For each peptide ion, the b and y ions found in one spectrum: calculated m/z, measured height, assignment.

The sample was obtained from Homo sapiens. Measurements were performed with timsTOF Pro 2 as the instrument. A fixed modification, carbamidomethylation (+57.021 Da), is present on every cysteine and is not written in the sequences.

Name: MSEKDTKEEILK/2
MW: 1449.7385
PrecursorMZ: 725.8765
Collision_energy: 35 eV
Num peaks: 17
260.197 82 y2
373.281 90 y3
476.217 72 b4
502.324 28 y4
591.244 90 b5
631.366 100 y5
692.292 88 b6
759.461 71 y6
820.387 15 b7
860.509 29 y7
949.430 65 b8
975.536 13 y8
1078.472 82 b9
1103.631 55 y9
1232.673 60 y10
1304.640 50 b11
1319.705 41 y11

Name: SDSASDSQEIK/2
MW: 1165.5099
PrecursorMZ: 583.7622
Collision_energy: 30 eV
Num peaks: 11
290.098 89 b3
389.239 24 y3
448.167 100 b5
517.298 33 y4
563.194 44 b6
604.330 32 y5
719.357 64 y6
806.389 86 y7
877.426 59 y8
907.328 20 b9
964.458 54 y9

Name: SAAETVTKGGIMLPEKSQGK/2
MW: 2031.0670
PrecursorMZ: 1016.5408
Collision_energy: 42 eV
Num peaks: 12
419.225 16 y4
460.204 35 b5
559.272 26 b6
660.320 25 b7
773.415 27 y7
788.415 16 b8
845.436 32 b9
886.499 7 y8
1015.542 9 b11
1017.540 100 y9
1146.582 7 b12
1187.645 22 y11

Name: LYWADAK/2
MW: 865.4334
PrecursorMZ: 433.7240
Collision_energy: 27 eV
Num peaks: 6
218.150 95 y2
277.155 42 b2
333.177 29 y3
404.214 24 y4
590.293 100 y5
753.357 73 y6

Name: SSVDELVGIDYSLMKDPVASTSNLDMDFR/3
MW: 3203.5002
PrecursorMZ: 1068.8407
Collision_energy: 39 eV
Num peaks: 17
389.167 26 b4
437.214 9 y3
568.255 38 y4
730.362 13 b7
787.383 57 b8
876.922 100 b16++
900.467 61 b9
910.409 33 y7
970.466 50 y17++
1013.982 60 y18++
1015.494 10 b10
1095.514 65 y19++
1238.080 22 y22++
1256.558 40 y11
1261.620 35 b24++
1287.614 24 y23++
1408.678 48 y25++

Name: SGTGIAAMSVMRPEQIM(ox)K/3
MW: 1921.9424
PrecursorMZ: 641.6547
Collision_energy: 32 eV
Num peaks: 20
294.148 31 y2
303.130 34 b4
416.214 27 b5
487.251 19 b6
535.291 16 y4
558.288 37 b7
574.302 23 y9++
617.818 39 y10++
683.338 44 y11++
689.329 6 b8
718.857 31 y12++
754.375 100 y13++
761.386 24 y6
810.917 34 y14++
839.428 70 y15++
889.952 34 y16++
917.487 27 y7
918.462 40 y17++
1048.528 26 y8
1234.628 26 y10